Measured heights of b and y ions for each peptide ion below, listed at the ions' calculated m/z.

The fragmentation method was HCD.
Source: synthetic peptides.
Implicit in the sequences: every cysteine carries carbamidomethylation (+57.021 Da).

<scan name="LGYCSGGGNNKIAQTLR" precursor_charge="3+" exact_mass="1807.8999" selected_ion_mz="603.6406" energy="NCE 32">
<mz_array>171.113 175.119 288.203 334.176 389.251 415.266 494.207 517.309 557.820 586.331 588.346 614.841 658.357 701.430 738.373 819.904 829.525 848.415 943.568 1171.654 1228.676 1315.708</mz_array>
<intensity_array>0.18 0.25 0.06 0.18 0.10 0.02 0.05 0.15 0.05 0.14 0.55 0.46 1.00 0.37 0.94 0.20 0.06 0.57 0.04 0.03 0.04 0.04</intensity_array>
<assignment>"b2" "y1" "y2" "b3" "y3" "y7^2+" "b4" "y4" "y10^2+" "y11^2+" "y5" "y12^2+" "y13^2+" "y6" "y14^2+" "y15^2+" "y7" "y16^2+" "y8" "y11" "y12" "y13"</assignment>
</scan>

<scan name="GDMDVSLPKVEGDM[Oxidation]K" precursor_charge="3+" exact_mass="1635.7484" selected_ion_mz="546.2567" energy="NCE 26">
<mz_array>147.113 173.056 294.148 304.096 411.705 419.123 460.231 466.197 516.773 518.192 560.289 595.239 609.824 667.337 694.308 732.857 919.455</mz_array>
<intensity_array>0.07 0.15 0.16 0.06 0.02 0.12 0.47 0.03 0.13 0.09 0.79 0.03 0.57 1.00 0.07 0.72 0.21</intensity_array>
<assignment>"y1" "b2" "y2" "b3" "y7^2+" "b4" "y8^2+" "y4" "y9^2+" "b5" "y10^2+" "y5" "y11^2+" "y12^2+" "y6" "y13^2+" "y8"</assignment>
</scan>

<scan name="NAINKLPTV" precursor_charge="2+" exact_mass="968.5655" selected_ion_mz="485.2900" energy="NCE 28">
<mz_array>118.086 186.087 299.171 316.187 429.271 541.309 557.366 654.393 671.409 784.493</mz_array>
<intensity_array>1.00 0.78 0.50 0.63 0.20 0.12 0.10 0.40 0.70 0.55</intensity_array>
<assignment>"y1" "b2" "b3" "y3" "y4" "b5" "y5" "b6" "y6" "y7"</assignment>
</scan>

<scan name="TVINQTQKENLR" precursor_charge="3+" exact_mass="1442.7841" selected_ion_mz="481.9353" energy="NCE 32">
<mz_array>175.119 201.123 288.203 330.195 402.246 444.749 508.778 531.289 565.799 622.341 659.383 671.875 787.442 888.490 1016.548 1130.591</mz_array>
<intensity_array>0.19 0.29 0.06 0.02 0.15 0.08 0.15 0.29 0.74 1.00 0.31 0.07 0.23 0.47 0.18 0.06</intensity_array>
<assignment>"y1" "b2" "y2" "y5^2+" "y3" "y7^2+" "y8^2+" "y4" "y9^2+" "y10^2+" "y5" "y11^2+" "y6" "y7" "y8" "y9"</assignment>
</scan>

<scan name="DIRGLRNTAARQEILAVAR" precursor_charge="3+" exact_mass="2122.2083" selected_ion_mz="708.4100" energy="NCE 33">
<mz_array>175.119 385.219 528.320 529.346 555.325 599.357 612.850 642.430 676.879 706.902 741.400 870.005 890.003 899.531 939.537 975.056</mz_array>
<intensity_array>1.00 0.13 0.10 0.08 0.09 0.13 0.21 0.27 0.10 0.16 0.14 0.33 0.08 0.25 0.14 0.43</intensity_array>
<assignment>"y1" "b3" "y9^2+" "y5" "b5" "y11^2+" "b11^2+" "y6" "b12^2+" "y13^2+" "b13^2+" "y16^2+" "b16^2+" "y8" "b17^2+" "b18^2+"</assignment>
</scan>

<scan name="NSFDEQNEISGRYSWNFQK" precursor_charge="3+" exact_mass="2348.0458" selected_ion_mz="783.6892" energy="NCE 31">
<mz_array>147.113 202.082 275.171 349.151 422.240 464.178 536.283 593.294 636.810 693.352 722.362 757.873 809.394 814.894 878.924 943.445 972.457 1000.958 1074.493 1118.009 1128.558 1185.580 1272.612 1385.696 1628.782</mz_array>
<intensity_array>0.23 0.64 0.22 0.26 0.24 0.05 0.17 0.08 0.37 0.28 0.09 0.15 0.09 0.41 0.32 0.45 0.07 1.00 0.46 0.08 0.03 0.09 0.19 0.10 0.03</intensity_array>
<assignment>"y1" "b2" "y2" "b3" "y3" "b4" "y4" "y9^2+" "y10^2+" "y11^2+" "y5" "y12^2+" "y6" "y13^2+" "y14^2+" "y15^2+" "y7" "y16^2+" "y17^2+" "y18^2+" "y8" "y9" "y10" "y11" "y13"</assignment>
</scan>

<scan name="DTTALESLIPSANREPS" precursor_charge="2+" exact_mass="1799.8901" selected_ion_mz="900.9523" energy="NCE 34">
<mz_array>106.050 203.103 217.082 318.130 332.145 389.167 429.209 488.246 502.251 602.289 631.293 673.326 718.325 760.358 831.409 857.411 944.494 970.495 1083.579 1170.611 1299.654 1412.738 1469.759 1483.775 1584.823 1598.802</mz_array>
<intensity_array>0.01 0.06 0.02 0.03 0.01 0.11 0.01 0.02 0.09 0.03 0.04 0.02 0.04 0.02 0.02 1.00 0.01 0.20 0.06 0.13 0.09 0.03 0.01 0.01 0.01 0.01</intensity_array>
<assignment>"y1" "y2" "b2" "b3" "y3" "b4" "y8^2+" "y4" "b5" "y5" "b6" "y6" "b7" "y7" "b8" "y8" "b9" "y9" "y10" "y11" "y12" "y13" "b14" "y14" "y15" "b15"</assignment>
</scan>

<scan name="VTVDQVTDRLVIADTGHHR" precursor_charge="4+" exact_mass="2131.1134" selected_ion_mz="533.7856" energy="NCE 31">
<mz_array>175.119 201.123 203.107 225.122 304.157 361.670 397.189 415.219 453.731 506.258 530.622 543.277 564.306 573.308 607.306 611.650 637.857 642.346 644.673 722.333 745.895 793.370 795.429 859.458 906.454 916.972</mz_array>
<intensity_array>0.40 1.00 0.09 0.06 0.30 0.07 0.07 0.08 0.13 0.27 0.09 0.07 0.09 0.23 0.49 0.12 0.13 0.09 0.27 0.31 0.54 0.47 0.49 0.29 0.36 0.66</intensity_array>
<assignment>"y1" "b2" "y5^3+" "y3^2+" "y5^2+" "y6^2+" "y7^2+" "b4" "y8^2+" "y4" "y14^3+" "b5" "b10^2+" "y15^3+" "y5" "y16^3+" "y11^2+" "b6" "y17^3+" "y6" "y13^2+" "y7" "y14^2+" "y15^2+" "y8" "y16^2+"</assignment>
</scan>

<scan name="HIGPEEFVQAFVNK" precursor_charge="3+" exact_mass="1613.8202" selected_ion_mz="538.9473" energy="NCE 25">
<mz_array>147.113 251.150 254.150 261.156 267.637 289.668 308.172 332.158 353.698 360.224 403.232 405.693 455.227 476.766 507.293 519.256 534.267 554.775 578.330 628.309 663.310 706.388 805.457 810.378 909.446 952.525 1037.505 1108.542</mz_array>
<intensity_array>0.04 0.03 0.01 0.14 0.02 0.01 0.02 0.08 0.09 0.10 0.12 0.19 0.15 0.03 0.24 0.04 0.13 0.13 0.49 0.01 0.84 0.85 0.24 1.00 0.23 0.07 0.04 0.04</intensity_array>
<assignment>"y1" "b2" "y4^2+" "y2" "b5^2+" "y5^2+" "b3" "b6^2+" "y6^2+" "y3" "y7^2+" "b7^2+" "b8^2+" "y8^2+" "y4" "b9^2+" "b5" "b10^2+" "y5" "b11^2+" "b6" "y6" "y7" "b7" "b8" "y8" "b9" "b10"</assignment>
</scan>